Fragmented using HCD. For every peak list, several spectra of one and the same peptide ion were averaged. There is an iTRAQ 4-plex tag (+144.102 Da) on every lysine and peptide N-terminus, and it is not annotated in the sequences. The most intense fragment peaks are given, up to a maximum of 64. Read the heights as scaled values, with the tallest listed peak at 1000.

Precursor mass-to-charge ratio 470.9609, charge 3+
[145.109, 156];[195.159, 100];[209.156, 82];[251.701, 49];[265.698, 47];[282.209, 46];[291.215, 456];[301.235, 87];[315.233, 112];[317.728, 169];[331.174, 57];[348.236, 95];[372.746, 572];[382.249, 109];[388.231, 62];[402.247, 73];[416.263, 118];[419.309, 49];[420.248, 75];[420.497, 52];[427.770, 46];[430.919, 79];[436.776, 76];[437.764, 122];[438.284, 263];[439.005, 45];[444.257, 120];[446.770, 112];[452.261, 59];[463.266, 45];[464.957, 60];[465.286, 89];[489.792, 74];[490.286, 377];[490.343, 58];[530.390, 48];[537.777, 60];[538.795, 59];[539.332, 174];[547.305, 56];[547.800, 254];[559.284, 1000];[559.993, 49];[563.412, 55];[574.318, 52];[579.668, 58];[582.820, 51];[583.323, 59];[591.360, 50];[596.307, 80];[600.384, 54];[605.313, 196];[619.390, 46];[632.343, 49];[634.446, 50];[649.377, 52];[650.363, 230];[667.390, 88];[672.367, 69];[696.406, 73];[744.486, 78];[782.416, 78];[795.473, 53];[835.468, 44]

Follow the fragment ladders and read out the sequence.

With a charge of 3+, the precursor at m/z 470.9609 amounts to 1409.861 Da as a neutral molecule.

Starting from water plus a proton (19.018), the y series reads from the C-terminus:
y1 291.215: +272.197 = K(+144.10)
y2 438.284: +147.069 = F
y3 539.332: +101.048 = T
y4 667.390: +128.058 = Q
y5 782.416: +115.026 = D
Taking the last y ion from MH+ leaves 628.45 = a stretch that the mass alone does not identify

Start at 1.007 (a proton) and follow the b series from the N-terminus:
b2 530.390: +529.383 = a gap consistent with K(+144.10) + L/I, after taking off the terminal +144.10
b4 744.486: +214.096 = a gap consistent with D + V

Given the precursor mass, the b ion at 530.390 and the y ion at 782.416 break bonds that are 99.07 apart: V

Combined: (529.383 Da)VDQTFK. These steps give only the mass of each gap.

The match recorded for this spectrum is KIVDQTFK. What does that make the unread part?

Gap 529.383 -> [iTRAQ4plex]-K[iTRAQ4plex]I (529.383)
Peptide mass: 1409.861 Da (calculated).

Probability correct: 0.99
Matched peaks: 291.215 [y1], 438.284 [y2], 539.332 [y3], 667.390 [y4], 782.416 [y5], 209.156 [b1^2], 530.390 [b2], 265.698 [b2^2], 315.233 [b3^2], 744.486 [b4], 372.746 [b4^2], 436.776 [b5^2], 649.377 [y4-H2O], 650.363 [y4-NH3], 427.770 [b5-H2O^2], 464.957 [parent-H2O^3], 465.286 [parent-NH3^3], 145.109 [intact tag]